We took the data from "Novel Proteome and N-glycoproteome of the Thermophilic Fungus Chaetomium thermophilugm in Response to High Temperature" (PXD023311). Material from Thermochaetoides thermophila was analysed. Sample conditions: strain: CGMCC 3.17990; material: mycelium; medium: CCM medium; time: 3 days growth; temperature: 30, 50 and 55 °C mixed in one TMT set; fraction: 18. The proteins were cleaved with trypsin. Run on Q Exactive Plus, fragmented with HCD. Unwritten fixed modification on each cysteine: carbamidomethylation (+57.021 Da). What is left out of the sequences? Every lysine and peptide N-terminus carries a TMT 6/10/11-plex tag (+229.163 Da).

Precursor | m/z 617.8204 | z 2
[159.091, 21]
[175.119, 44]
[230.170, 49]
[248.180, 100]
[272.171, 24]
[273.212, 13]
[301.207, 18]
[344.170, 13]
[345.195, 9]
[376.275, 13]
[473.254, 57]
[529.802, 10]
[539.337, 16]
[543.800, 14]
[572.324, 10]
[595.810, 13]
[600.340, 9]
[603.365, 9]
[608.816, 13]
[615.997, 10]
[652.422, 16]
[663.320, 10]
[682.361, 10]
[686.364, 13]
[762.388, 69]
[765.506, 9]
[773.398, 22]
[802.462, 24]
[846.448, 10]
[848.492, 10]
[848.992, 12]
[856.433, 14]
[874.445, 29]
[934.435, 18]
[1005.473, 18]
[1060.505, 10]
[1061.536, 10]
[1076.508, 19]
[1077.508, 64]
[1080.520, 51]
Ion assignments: 175.119 y1, 663.320 y6, 762.388 y7, 934.435 y9, 301.207 b1, 473.254 b3, 572.324 b4, 686.364 b6, 773.398 b7, 874.445 b8, 344.170 y2-17, 856.433 b8-18, 273.212 a1, 846.448 a8, 608.816 parent-18(2+), 159.091 imm. W, 230.170 cleaved tag
Sequence: AGDVGGSTWR [99%]
PTMs: only the fixed ones; Elemental formula: C50[13C]4H84N15[15N]O17; Backbone bonds with an ion: 7 of 9; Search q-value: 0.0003; Order not shown by the fragments: G2-D3